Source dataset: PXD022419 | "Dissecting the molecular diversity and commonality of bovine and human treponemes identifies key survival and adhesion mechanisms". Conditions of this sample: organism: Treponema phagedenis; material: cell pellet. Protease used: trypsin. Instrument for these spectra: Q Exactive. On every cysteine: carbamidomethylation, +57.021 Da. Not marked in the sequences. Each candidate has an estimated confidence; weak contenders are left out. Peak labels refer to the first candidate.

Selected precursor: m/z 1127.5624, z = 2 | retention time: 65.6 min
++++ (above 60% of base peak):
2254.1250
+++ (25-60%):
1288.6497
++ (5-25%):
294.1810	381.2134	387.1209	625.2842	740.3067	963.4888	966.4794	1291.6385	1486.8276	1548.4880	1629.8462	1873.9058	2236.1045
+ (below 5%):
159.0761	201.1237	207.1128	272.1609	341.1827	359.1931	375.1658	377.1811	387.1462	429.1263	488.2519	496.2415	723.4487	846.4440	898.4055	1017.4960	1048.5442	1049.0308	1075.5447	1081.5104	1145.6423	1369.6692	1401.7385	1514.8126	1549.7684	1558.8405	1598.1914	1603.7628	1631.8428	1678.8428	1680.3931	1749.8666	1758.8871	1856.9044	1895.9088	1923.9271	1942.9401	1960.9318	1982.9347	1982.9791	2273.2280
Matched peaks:
* 294.1810 = y2
* 381.2134 = y3
* 496.2415 = y4
* 625.2842 = y5
* 740.3067 = y6
* 966.4794 = y8
* 1081.5104 = y9
* 1291.6385 = y11
* 1895.9088 = y16
* 1982.9791 = y17
* 1048.5442 = y18 2+
* 159.0761 = b2
* 272.1609 = b3
* 359.1931 = b4
* 963.4888 = b9
* 1288.6497 = b12
* 1401.7385 = b13
* 1514.8126 = b14
* 1629.8462 = b15
* 1758.8871 = b16
* 1873.9058 = b17
* 1960.9318 = b18
* 1075.5447 = y19-NH3 2+
* 341.1827 = b4-H2O
* 488.2519 = b5-H2O
* 1856.9044 = b17-NH3
* 1942.9401 = b18-H2O
* 1486.8276 = a14
* 2254.1250 = precursor
* 201.1237 = int. IS
Possible identities: {"SAISFAETRPIDLIDEDSFK": 0.99}
PTMs: none
Error: -2.8 ppm
Matched intensity: 82%
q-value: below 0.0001
From protein: Tetratricopeptide repeat protein (FUT82_07440, A0A0B7H114)
Position in protein: 429-448
Order taken from the database: S1-A2, F5-R9, P10-I11, F19-K20